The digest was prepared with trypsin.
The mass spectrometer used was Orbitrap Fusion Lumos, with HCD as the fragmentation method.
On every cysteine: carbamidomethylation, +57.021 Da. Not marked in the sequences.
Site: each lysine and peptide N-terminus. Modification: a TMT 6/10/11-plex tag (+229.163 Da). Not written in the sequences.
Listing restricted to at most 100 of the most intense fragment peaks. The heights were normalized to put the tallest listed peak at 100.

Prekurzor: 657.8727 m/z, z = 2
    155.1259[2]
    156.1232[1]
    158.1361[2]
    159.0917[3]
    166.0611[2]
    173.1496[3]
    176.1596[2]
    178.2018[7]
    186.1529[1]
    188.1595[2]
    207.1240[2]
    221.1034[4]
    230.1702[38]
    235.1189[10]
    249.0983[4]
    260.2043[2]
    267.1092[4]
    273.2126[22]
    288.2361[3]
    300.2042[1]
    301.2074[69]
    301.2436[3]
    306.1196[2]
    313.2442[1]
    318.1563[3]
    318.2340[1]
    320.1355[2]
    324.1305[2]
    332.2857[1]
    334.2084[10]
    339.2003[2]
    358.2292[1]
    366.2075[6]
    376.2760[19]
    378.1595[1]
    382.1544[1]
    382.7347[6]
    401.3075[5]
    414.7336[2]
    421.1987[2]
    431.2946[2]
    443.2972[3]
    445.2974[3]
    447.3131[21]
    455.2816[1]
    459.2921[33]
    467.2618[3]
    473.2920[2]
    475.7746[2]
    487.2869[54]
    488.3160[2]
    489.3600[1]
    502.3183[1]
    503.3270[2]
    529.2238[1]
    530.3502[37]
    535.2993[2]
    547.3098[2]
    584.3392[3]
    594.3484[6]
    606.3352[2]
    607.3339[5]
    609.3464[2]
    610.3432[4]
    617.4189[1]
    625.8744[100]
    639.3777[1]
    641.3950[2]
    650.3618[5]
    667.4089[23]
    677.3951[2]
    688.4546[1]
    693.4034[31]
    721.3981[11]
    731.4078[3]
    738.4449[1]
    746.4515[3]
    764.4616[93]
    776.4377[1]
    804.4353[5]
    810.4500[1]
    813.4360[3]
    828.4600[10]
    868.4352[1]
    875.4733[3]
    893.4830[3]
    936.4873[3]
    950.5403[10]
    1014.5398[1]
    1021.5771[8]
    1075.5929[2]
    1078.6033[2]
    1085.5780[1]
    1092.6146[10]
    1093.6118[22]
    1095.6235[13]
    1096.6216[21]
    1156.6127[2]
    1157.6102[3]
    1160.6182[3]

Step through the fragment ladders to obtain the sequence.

The uncharged mass of the precursor at m/z 657.8727 (2+) is 1313.731 Da.

We read the y series from the C-terminus, starting from water plus a proton (19.018):
y1 376.2760: +357.2582 = K(+229.16)
y2 447.3131: +71.0371 = A
y3 594.3484: +147.0353 = M(+15.99)
y4 731.4078: +137.0594 = H
y5 828.4600: +97.0522 = P
y6 1014.5398: +186.0798 = W
From the final y ion to the whole peptide (MH+): 300.20 = A with the terminal +229.16

With a proton (1.007) as the starting point, the b ladder from the N-terminus reads:
b1 301.2074: +300.2001 = A with the terminal +229.16
b2 487.2869: +186.0795 = W
b3 584.3392: +97.0523 = P
b4 721.3981: +137.0589 = H
b5 868.4352: +147.0371 = M(+15.99)
Remainder from the last b ion to MH+ minus water: 428.29 = a mass that would fit A + K(+229.16)

Assigned peptide AWPHM(+15.99)AK, theoretical mass 1313.732 Da.

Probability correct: 99%
Assignments:
parent-CH4SO²⁺	625.8744
y5-CH4SO	764.4616
b1	301.2074
b2	487.2869
whole tag	230.1702
y3-CH4SO	530.3502
a2	459.2921
a4	693.4034
y4-CH4SO	667.4089
a1	273.2126
y2	447.3131
y1	376.2760
b4	721.3981
y6-CH4SO	950.5403
y5	828.4600
y4-CH4SO²⁺	334.2084
y3	594.3484
y5-CH4SO²⁺	382.7347
y4²⁺	366.2075
b5-CH4SO	804.4353
b6-CH4SO	875.4733
b3	584.3392
W immonium	159.0917
y4	731.4078
y5²⁺	414.7336
int. WPH	421.1987
y6	1014.5398
int. PHM(+15.99)	382.1544
b5	868.4352